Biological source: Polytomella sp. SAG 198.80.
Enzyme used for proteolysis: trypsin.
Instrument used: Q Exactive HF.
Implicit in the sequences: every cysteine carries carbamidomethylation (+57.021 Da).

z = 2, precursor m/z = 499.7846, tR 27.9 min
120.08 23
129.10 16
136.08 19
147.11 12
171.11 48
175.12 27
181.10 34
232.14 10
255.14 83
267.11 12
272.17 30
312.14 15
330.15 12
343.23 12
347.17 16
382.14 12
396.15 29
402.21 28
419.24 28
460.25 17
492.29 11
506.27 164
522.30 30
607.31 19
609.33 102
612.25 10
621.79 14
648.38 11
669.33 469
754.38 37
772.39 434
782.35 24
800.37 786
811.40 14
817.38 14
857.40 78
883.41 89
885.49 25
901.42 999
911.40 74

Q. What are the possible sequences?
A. {"LIYSYLAR": "very high, 99%"}

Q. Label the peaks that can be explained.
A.
175.12 → y1
522.30 → y4
609.33 → y5
772.39 → y6
885.49 → y7
136.08 → immonium Y

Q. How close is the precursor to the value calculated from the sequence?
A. The calculated m/z comes out at 499.7871, for an error of -5.0 ppm.